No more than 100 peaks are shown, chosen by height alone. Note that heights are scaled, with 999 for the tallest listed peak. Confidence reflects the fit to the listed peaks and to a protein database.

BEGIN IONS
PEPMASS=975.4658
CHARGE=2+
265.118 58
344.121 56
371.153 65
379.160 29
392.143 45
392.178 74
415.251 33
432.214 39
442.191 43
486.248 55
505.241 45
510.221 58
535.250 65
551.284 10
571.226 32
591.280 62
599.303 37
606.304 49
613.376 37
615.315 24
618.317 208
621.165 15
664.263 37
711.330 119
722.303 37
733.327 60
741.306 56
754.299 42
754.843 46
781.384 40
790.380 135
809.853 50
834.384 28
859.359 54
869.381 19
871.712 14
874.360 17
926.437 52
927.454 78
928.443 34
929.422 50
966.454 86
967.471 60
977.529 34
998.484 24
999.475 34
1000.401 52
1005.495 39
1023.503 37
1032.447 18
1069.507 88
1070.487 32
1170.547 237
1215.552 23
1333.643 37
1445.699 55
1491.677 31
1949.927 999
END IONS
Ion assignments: y(4)+ 505.24, y(5)+ 618.32, y(7)+ 790.38, y(9)+ 998.48, y(10)+ 1069.51, y(10)++ 535.25, y(11)+ 1170.55, y(12)+ 1333.64, y(16)++ 869.38, b(10)+ 1023.50, b(14)+ 1445.70, y(15)-H2O++ 809.85, b(6)-H2O+ 599.30, b(10)-H2O+ 1005.50, p-H2O++ 966.45, p+ 1949.93
First choice: VITESSYTAAHGDLDTNR (confidence 90%)
Modified residues: none
Elemental formula: C81H128N24O32
Theoretical neutral mass: 1948.9126 Da
Error: +2.3 ppm
Share of listed intensity explained: 54%
Backbone bonds with an ion: 9 of 17
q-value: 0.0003
Protein's organism: Mus musculus
Order not fixed by the main ion series: V1-I2, T3-S6, G12-D13, D15-R18

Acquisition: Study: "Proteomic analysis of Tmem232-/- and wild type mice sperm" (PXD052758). The sample was sourced from Mus musculus. For digestion, trypsin was used. Instrument | timsTOF Pro. The software merged each recognised isotope cluster into one peak at charge 1.